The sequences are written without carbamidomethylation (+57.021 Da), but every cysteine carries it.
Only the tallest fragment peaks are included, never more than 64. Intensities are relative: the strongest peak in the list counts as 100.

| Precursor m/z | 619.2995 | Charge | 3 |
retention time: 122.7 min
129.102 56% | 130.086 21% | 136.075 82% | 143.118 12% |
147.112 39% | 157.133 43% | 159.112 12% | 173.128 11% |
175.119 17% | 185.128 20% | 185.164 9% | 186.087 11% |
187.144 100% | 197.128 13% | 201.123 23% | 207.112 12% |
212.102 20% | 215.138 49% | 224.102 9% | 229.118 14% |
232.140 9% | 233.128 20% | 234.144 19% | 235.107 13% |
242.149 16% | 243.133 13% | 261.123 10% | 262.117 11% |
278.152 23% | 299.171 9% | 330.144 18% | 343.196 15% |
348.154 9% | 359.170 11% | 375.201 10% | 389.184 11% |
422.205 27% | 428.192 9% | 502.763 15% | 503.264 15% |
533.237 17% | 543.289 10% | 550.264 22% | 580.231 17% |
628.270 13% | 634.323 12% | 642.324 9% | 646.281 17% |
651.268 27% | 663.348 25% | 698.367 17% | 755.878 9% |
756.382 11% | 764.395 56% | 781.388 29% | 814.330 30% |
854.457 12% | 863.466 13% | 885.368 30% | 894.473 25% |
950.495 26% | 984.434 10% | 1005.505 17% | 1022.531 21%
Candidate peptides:
* DGPSFAAPYSVTLQGMSK: secure
Chemical formula: C82H126N20O27S; Theoretical neutral mass: 1854.8822 Da; Matched intensity: 35%; Neutral mass: 1854.877 Da; Stretches of unproven order: D1-A7, P8-Y9, G15-M16
Identified fragments:
- y(1)-H2O+, 129.102
- y(1)-NH3+, 130.086
- immonium Y, 136.075
- y(1)+, 147.112
- y(2)+, 234.144
- internal LQG, 299.171
- internal TLQ, 343.196
- y(3)-NH3+, 348.154
- y(4)+, 422.205
- y(5)-NH3+, 533.237
- y(5)+, 550.264
- b(7)-H2O+, 628.270
- b(7)+, 646.281
- y(6)+, 663.348
- y(7)+, 764.395
- y(8)+, 863.466
- y(9)+, 950.495

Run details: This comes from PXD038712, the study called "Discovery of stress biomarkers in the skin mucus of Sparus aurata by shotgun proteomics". organism=Sparus aurata. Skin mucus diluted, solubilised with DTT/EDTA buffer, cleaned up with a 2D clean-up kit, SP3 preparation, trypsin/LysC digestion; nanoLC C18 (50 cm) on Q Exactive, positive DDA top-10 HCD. Protease: trypsin. Spectra from Q Exactive.